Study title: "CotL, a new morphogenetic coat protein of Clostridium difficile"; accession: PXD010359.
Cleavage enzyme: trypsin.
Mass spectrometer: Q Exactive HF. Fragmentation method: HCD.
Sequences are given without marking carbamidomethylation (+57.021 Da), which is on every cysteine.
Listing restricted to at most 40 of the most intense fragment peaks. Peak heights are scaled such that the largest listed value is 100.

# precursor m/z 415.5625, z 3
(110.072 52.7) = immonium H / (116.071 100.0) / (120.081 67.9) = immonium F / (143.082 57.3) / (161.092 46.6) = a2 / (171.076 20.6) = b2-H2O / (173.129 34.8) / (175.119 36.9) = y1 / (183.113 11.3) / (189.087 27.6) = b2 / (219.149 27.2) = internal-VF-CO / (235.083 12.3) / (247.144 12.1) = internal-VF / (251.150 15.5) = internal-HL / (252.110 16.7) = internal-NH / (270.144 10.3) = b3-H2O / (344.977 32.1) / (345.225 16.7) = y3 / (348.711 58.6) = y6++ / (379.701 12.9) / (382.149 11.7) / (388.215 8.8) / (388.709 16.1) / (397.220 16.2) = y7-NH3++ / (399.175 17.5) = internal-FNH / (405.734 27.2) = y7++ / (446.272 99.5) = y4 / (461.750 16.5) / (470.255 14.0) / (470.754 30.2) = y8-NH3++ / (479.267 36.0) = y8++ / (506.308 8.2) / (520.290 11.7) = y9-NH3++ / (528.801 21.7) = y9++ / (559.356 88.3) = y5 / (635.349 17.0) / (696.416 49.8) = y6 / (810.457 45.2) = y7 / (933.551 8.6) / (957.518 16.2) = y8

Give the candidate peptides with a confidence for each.
STVFNHLTGLR
Match probability: 0.99

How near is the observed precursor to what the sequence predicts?
The error is -1.3 ppm, given a calculated m/z of 415.5630.

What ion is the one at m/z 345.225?
It is y3 at m/z 345.225: the last 3 residues (GLR), charge 1+.

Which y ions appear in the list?
y1, y3, y4, y5, y6, y7, y8 and y9.